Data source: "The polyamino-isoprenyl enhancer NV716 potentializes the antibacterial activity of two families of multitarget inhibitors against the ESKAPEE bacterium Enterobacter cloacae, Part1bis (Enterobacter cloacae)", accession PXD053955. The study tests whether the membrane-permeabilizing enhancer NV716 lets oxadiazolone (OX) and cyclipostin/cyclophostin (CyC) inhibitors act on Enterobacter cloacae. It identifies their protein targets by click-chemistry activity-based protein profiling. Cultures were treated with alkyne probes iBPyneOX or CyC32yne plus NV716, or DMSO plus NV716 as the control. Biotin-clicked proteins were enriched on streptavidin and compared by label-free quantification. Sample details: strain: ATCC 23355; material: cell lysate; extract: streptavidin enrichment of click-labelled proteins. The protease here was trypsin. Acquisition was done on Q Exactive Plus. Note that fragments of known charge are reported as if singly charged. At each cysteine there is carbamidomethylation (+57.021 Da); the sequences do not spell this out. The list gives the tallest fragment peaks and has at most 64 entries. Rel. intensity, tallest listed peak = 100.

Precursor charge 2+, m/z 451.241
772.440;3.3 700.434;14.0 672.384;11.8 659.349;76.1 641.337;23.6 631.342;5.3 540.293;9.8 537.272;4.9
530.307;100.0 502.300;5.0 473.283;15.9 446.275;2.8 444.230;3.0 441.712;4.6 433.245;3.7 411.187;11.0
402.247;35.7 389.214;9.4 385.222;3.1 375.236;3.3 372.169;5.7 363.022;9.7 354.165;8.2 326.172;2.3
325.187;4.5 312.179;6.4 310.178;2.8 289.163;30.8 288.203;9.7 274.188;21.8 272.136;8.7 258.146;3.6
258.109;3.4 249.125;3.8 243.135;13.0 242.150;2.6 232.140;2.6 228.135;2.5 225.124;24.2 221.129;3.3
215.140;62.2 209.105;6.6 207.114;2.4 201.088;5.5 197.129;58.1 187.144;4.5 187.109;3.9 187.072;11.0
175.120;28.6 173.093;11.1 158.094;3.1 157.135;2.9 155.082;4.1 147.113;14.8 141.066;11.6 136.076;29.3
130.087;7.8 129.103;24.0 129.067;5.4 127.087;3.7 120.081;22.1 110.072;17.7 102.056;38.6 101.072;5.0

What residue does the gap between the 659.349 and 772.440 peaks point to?
gap=113.091; residue=leucine or isoleucine (L/I); residue mass=113.084

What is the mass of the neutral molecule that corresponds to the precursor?
The neutral mass is 900.467 Da, from (m/z − 1.00728) × 2.

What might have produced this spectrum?
ELEGALNR (prob. 0.99)

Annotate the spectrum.
101.072: internal-GA-28, 102.056: a1, 129.067: internal-GA, 158.094: y1-17, 175.120: y1, 187.072: internal-EG, 215.140: a2, 225.124: b2-18, 228.135: internal-LN, 242.150: internal-GAL, 243.135: b2, 258.109: internal-EGA, 272.136: y2-17, 289.163: y2, 354.165: b3-18, 385.222: y3-17, 402.247: y3, 411.187: b4-18, 473.283: y4, 530.307: y5, 641.337: y6-18, 659.349: y6, 772.440: y7

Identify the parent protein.
Chromosomal replication initiator protein DnaA (dnaA, A0A3R9ANH0), residues 333 to 340.

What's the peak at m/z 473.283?
The annotation at m/z 473.283 is y4, which stands for the last 4 residues (ALNR), charge 1+.

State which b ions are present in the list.
b2.